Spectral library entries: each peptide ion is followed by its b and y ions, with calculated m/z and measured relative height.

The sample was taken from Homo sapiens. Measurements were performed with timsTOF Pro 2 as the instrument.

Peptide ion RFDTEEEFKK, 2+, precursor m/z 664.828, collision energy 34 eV
275.208	481 "y2",
422.276	356 "y3",
520.251	379 "b4",
551.319	194 "y4",
649.294	611 "b5",
680.361	467 "y5",
778.337	254 "b6",
907.379	287 "b7",
910.452	264 "y7",
1054.448	999 "b8",
1182.543	245 "b9"

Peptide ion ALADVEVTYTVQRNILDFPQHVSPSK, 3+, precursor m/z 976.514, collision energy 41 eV
331.198	999 "y3",
371.193	589 "b4",
418.230	532 "y4",
470.261	661 "b5",
513.772	862 "y9 2+",
517.298	180 "y5",
571.285	446 "y10 2+",
599.304	352 "b6",
698.372	496 "b7",
780.904	978 "b14 2+",
799.420	474 "b8",
879.468	417 "y8",
883.471	970 "y15 2+",
893.989	625 "b16 2+",
933.005	259 "y16 2+",
962.483	410 "b9",
983.529	625 "y17 2+",
1165.119	690 "y20 2+",
1229.640	776 "y21 2+",
1255.656	618 "b22 2+",
1336.688	388 "y23 2+",
1372.206	712 "y24 2+",
1673.886	446 "b15"

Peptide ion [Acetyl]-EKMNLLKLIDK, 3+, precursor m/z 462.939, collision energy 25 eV
147.113	44 "y1",
308.705	846 "y5 2+",
329.665	433 "b5 2+",
488.308	167 "y4",
545.239	526 "b4",
616.403	664 "y5",
658.323	999 "b5",
729.487	295 "y6",
771.407	561 "b6"

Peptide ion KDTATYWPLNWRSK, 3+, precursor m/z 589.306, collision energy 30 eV
244.129	541 "b2",
345.177	450 "b3",
390.246	577 "y3",
402.230	541 "y6 2+",
416.214	300 "b4",
450.756	967 "y7 2+",
517.262	336 "b5",
543.796	521 "y8 2+",
576.325	320 "y4",
675.851	438 "y10 2+",
680.325	999 "b6",
690.368	426 "y5",
711.370	569 "y11 2+",
761.894	178 "y12 2+",
766.886	265 "b12 2+",
803.452	130 "y6",
819.407	391 "y13 2+",
866.404	332 "b7",
900.505	833 "y7",
1076.541	308 "b9",
1086.584	162 "y8",
1190.584	237 "b10"